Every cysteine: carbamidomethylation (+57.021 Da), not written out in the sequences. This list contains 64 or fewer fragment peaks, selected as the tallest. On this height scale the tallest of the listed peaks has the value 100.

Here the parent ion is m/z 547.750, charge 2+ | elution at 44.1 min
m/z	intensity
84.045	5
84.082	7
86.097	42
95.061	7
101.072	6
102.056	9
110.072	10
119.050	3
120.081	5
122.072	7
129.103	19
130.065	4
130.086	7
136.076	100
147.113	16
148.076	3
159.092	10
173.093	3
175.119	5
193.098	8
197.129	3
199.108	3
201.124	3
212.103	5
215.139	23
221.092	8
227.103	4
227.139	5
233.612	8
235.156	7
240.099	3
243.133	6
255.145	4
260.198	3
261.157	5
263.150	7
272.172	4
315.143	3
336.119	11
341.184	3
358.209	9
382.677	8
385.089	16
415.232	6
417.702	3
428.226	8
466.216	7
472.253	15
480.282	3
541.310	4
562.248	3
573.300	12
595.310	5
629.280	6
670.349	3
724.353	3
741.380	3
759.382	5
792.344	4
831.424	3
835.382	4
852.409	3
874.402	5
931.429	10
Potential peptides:
1) YGDWTGGPNK (almost certain, 99%)
Molecular formula: C49H67N13O16 | Calculated monoisotopic mass: 1093.4829 Da | Intensity explained: 49% | Bond coverage: 9 of 9 | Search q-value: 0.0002
Interpreted peaks:
84.082	immonium K-17
129.103	y1-18
130.086	y1-17
136.076	immonium Y
147.113	y1
159.092	immonium W
193.098	a2
212.103	int PN
221.092	b2
261.157	y2
336.119	b3
341.184	y3-17
358.209	y3
415.232	y4
466.216	y9^2
472.253	y5
573.300	y6
759.382	y7
874.402	y8
931.429	y9

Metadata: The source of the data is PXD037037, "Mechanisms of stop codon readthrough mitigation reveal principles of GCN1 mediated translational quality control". The study's record names Caenorhabditis elegans and Homo sapiens. Proteolytic enzyme: trypsin. Data were collected with HCD fragmentation on Q Exactive HF.